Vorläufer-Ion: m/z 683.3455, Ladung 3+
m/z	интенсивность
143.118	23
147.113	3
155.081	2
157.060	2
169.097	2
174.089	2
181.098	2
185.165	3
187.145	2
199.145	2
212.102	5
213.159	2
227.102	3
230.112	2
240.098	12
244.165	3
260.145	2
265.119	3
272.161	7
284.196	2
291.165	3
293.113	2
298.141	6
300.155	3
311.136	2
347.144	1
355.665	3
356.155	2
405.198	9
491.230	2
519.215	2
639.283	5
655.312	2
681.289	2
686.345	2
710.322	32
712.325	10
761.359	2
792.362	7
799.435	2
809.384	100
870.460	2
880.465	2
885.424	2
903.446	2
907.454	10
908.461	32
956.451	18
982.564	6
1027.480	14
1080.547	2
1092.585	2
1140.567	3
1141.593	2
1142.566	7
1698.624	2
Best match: SAHTAGNAVVIAFPGSNYGSK [near certain, 99%]
PTMs: none
Calculated mass: 2047.0123 Da
Error: +1.2 ppm
Protein: Cytochrome b-c1 complex subunit 2, mitochondrial (BJF96_g4910, A0A2J8D2Q4)
Organism: Verticillium dahliae
Precursor neutral mass: 2047.015 Da
Order not fixed by the main ion series: S1-N7, F13-P14, S16-Y18, G19-S20
Matched peaks:
147.113 y(1)
155.081 int PG
185.165 int VI-CO
199.145 int VV
212.102 int TAG-H2O
213.159 int VI
230.112 int TAG
284.196 int VIA
291.165 y(3)
311.136 b(7)-H2O++
355.665 b(8)++
356.155 int PGSN
405.198 b(9)++
639.283 b(7)
655.312 y(6)
710.322 b(8)
712.325 y(7)
792.362 b(9)-NH3
809.384 b(9)
880.465 a(10)
908.461 b(10)
956.451 y(9)
1027.480 y(10)
1092.585 b(12)
1140.567 y(11)

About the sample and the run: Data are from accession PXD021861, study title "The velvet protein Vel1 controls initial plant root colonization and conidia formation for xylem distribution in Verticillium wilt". This one is from Verticillium dahliae JR2. Conditions of this sample: strain: JR2; material: mycelium; medium: potato dextrose medium; time: 72 h growth; extract: GFP-Trap affinity pull-down. Protein digestion was performed with trypsin. Which instrument? Q Exactive HF. Where isotope peaks gave a fragment's charge, it was converted to its singly charged m/z.